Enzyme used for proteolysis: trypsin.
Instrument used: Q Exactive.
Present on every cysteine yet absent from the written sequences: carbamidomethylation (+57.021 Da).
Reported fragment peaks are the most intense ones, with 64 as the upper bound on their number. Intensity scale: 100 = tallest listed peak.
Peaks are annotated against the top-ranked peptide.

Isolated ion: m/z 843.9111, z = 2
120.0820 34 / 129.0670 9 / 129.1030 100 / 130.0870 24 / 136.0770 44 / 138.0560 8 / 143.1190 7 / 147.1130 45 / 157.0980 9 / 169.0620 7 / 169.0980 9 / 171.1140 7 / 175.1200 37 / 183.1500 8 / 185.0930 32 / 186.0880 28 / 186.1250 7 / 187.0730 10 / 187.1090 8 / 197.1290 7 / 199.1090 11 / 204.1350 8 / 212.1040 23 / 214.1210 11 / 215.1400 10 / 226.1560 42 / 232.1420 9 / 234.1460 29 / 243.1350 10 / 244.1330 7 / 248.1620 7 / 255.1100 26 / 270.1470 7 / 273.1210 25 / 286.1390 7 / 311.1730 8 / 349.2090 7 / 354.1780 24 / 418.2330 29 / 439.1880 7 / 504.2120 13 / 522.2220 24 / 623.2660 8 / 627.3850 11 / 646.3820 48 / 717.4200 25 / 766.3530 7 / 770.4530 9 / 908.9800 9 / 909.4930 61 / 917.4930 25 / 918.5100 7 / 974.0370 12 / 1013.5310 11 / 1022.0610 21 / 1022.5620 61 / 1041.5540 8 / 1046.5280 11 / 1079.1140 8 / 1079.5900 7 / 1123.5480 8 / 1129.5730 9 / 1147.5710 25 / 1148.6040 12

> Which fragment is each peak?
147.1130 y1 +K | 248.1620 y2 +T | 349.2090 y3 +T | 646.3820 y6 +PSL | 717.4200 y7 +A | 917.4930 y9 +AE | 1046.5280 y10 +E | 1147.5710 y11 +T | 439.1880 b4 | 129.1030 y1-18 | 130.0870 y1-17 | 1129.5730 y11-18 | 522.2220 b5-18 | 623.2660 b6-18

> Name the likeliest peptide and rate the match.
[Gln->pyro-Glu]-QPETTTEAEAPSLTTK [confident]

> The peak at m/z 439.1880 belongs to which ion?
m/z 439.1880 is due to b4, that is, the first 4 residues (QPET), charge 1+.

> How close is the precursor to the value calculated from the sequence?
+4.8 ppm, based on a calculated m/z of 843.9071.

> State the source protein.
AT3G11930 protein (At3g11930, B9DG73), residues 18 to 33; number of other genes with the same peptide: 3.